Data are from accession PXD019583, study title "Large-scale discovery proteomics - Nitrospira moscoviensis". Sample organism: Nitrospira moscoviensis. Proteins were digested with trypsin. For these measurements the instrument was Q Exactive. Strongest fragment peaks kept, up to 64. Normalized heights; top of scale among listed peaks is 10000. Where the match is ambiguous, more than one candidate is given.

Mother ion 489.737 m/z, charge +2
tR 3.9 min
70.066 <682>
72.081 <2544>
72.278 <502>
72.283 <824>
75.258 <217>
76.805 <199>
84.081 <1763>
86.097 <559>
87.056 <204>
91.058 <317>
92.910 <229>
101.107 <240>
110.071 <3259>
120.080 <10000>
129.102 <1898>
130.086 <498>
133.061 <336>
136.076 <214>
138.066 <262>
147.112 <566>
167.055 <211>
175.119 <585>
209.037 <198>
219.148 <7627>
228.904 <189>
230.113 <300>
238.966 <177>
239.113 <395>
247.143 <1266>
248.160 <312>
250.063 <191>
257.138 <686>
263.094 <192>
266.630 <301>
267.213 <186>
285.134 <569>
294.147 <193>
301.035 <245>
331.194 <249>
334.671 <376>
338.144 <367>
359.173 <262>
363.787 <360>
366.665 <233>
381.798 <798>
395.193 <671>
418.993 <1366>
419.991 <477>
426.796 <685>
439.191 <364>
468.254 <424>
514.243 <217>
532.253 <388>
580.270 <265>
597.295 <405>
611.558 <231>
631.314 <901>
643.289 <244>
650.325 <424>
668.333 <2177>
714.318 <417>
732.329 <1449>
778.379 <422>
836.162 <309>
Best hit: FVAEHTM[Oxidation]K, 99%
Chemical formula: C43H67N11O13S
Calculated monoisotopic mass: 977.4641 Da
Cleavages seen: 5 of 7
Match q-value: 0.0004
From protein: UDP-glucose/GDP-mannose dehydrogenase family protein (NITMOv2_3370, A0A0K2GGL3)
Organism: Nitrospira moscoviensis
Residues the ladder does not order: F1-V2, A3-E4
Ion assignments: immonium V 72.08, immonium K-NH3 84.08, immonium K 101.11, immonium H 110.07, immonium F 120.08, y1-H2O 129.10, y1-NH3 130.09, y1 147.11, a2 219.15, internal-HT 239.11, b2 247.14, y4++ 266.63, y2 294.15, y3-CH4SO 331.19, y6-CH4SO++ 334.67, internal-AEH 338.14, y6++ 366.67, y3 395.19, internal-AEHT 439.19, y4-CH4SO 468.25, y4-H2O 514.24, y4 532.25, y5-CH4SO 597.30, y5-H2O 643.29, y6-CH4SO 668.33, y6-H2O 714.32, y6 732.33